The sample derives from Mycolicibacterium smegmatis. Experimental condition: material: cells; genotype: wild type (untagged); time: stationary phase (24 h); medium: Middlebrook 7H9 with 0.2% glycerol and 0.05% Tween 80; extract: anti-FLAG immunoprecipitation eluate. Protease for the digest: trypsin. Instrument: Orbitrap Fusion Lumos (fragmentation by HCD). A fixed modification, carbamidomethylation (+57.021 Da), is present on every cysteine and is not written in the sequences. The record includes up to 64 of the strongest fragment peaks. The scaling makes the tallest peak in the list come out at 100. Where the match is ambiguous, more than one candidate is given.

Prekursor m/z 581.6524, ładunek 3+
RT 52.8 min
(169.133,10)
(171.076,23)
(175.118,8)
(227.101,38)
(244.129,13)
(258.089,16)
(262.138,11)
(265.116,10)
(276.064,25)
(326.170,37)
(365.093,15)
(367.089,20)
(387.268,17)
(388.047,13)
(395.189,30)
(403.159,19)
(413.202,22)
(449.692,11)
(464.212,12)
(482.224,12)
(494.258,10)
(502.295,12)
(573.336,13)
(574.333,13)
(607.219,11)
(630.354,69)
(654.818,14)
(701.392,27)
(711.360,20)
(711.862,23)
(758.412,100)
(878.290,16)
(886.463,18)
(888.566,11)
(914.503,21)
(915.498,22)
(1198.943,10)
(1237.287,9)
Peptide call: EYQPVLVGVGAGADVLR [almost certain]
Monoisotopic mass: 1741.9363 Da | Mass error: -0.5 ppm | Cleavages seen: 9 of 16 | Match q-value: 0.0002 | From protein: Thiamin pyrophosphokinase, catalytic domain protein (MSMEG_3748, A0QYQ8) | Position in protein: 205-221 | Species: Mycolicibacterium smegmatis | Precursor neutral mass: 1741.935 Da
Fragment ions: 758.412 is y8; 630.354 is y6; 701.392 is y7; 914.503 is y10; 403.159 is b3-H2O; 886.463 is b8; 387.268 is y3; 573.336 is y5; 502.295 is y4; 265.116 is a2; 175.118 is y1